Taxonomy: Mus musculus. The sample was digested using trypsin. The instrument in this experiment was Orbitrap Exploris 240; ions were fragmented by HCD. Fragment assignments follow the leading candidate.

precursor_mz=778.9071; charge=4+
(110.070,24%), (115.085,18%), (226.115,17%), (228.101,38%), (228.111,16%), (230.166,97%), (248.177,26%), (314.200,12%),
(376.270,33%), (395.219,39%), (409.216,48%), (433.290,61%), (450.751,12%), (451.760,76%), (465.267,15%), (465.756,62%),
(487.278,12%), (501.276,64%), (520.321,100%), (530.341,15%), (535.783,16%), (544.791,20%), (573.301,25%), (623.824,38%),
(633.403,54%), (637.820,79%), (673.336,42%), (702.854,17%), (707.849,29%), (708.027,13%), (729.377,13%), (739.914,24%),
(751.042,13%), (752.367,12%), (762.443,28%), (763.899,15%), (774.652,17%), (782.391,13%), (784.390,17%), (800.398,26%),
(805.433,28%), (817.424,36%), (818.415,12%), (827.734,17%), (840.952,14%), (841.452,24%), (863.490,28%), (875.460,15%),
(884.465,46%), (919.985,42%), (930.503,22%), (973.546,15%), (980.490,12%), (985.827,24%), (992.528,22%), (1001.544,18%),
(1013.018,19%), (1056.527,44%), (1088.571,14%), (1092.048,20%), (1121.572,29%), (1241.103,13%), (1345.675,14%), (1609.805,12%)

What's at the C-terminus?
K (lysine).

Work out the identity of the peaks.
- 376.270: y1 +K(tmt)
- 433.290: y2 +G
- 520.321: y3 +S
- 633.403: y4 +L
- 762.443: y5 +E
- 863.490: y6 +T
- 992.528: y7 +E
- 1121.572: y8 +E
- 739.914: y9++ +K(tmt)
- 805.433: y10++ +M
- 840.952: y11++ +A
- 884.465: y12++ +S
- 919.985: y13++ +A
- 1013.018: y15++ +GE
- 1056.527: y16++ +S
- 1092.048: y17++ +A
- 817.424: b5
- 409.216: b5++
- 930.503: b6 +L
- 465.756: b6++
- 1001.544: b7 +A
- 501.276: b7++
- 1088.571: b8 +S
- 544.791: b8++
- 573.301: b9++ +G
- 637.820: b10++ +E
- 1345.675: b11 +A
- 673.336: b11++
- 752.367: b13++ +SA
- 784.390: b18+++
- 875.460: y12-H2O++
- 800.398: b5-NH3
- 535.783: b8-H2O++
- 707.849: b12-H2O++
- 973.546: a7
- 774.652: prec-NH3++++
- 230.166: cleaved tag
- 841.452: y11++ isotope

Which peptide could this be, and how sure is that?
(tmt)-RTENSLASGEASAMK(tmt)EETELSGK(tmt) - very strong, 99%

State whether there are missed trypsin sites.
2: after R1 and K15.